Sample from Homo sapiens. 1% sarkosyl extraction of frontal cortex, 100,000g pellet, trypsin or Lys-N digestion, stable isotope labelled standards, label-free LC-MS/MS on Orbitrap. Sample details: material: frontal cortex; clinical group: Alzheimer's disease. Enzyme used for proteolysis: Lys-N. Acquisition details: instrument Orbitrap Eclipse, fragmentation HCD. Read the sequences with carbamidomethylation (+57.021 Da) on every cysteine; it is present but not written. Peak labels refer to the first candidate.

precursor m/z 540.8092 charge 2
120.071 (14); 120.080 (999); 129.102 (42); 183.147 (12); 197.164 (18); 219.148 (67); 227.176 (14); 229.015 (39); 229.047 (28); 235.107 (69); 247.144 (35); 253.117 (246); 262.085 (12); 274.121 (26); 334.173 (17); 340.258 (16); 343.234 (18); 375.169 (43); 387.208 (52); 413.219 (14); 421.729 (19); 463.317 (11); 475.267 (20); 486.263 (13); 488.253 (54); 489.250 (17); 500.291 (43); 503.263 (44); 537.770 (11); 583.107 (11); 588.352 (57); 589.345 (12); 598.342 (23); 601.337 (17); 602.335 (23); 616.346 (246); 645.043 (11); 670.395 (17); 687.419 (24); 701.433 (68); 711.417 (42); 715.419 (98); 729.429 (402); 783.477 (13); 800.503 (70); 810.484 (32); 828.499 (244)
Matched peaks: {"imm F": 120.080, "internal VF-28": 219.148, "internal LL": 227.176, "y(2)-18": 235.107, "internal VF": 247.144, "y(2)": 253.117, "internal TC": 262.085, "internal CL": 274.121, "y(3)-18": 334.173, "internal LLI": 340.258, "internal TCL": 375.169, "a(4)": 475.267, "internal TCLL": 488.253, "internal CLLI": 500.291, "b(4)": 503.263, "a(5)": 588.352, "b(5)-18": 598.342, "b(5)": 616.346, "a(6)": 701.433, "b(6)-18": 711.417, "b(6)": 729.429, "a(7)": 800.503, "b(7)-18": 810.484, "b(7)": 828.499}
Hits:
- KTCLLIVFS	0.99
Modifications: only the fixed ones
Chemical formula: C50H85N11O13S
Precursor error: -1.0 ppm
Intensity explained: 84%
Bond coverage: 4 of 8
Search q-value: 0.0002
Measured neutral mass: 1079.604 Da
Residues whose order the peaks leave open: K1-L4, F8-S9